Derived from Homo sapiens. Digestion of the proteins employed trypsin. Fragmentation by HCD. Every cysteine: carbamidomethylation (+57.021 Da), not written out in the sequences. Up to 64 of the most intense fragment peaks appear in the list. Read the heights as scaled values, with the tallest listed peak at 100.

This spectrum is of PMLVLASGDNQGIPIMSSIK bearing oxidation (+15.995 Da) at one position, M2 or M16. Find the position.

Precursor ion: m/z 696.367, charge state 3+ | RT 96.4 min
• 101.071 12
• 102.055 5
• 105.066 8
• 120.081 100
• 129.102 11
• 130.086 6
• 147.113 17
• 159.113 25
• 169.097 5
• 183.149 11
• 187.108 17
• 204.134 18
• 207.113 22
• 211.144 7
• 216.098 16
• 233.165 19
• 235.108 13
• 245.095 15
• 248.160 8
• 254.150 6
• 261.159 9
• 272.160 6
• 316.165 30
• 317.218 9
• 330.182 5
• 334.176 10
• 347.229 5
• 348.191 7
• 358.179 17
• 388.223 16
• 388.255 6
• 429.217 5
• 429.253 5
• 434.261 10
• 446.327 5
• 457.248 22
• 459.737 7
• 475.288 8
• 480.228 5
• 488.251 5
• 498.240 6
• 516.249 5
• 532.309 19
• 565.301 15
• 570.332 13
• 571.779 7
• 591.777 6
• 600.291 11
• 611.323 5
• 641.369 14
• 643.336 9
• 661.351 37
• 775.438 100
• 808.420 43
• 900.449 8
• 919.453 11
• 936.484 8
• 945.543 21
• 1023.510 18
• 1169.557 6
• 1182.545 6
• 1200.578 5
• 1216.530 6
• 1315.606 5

The signal assigned to b4 at 457.248, y7 at 775.438 and y9 at 945.543 is compatible with M2 and not with M16. The peptide is PM[+15.9949]LVLASGDNQGIPIMSSIK; the site is M2.

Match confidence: near certain, 99%
Ions assigned: Imm-Q 101.071, y1-H2O 129.102, y1-NH3 130.086, y1 147.113, int ASG 216.098, b2 245.095, int LAS-H2O 254.150, int LAS 272.160, a3 330.182, y3 347.229, b3 358.179, y7 2+ 388.223, int PIMS 429.217, a4 429.253, y4 434.261, b4 457.248, int PIMSS 516.249, y5 565.301, b5 570.332, b6 641.369, y7 775.438, b9 900.449, y9 945.543, b12-NH3 1182.545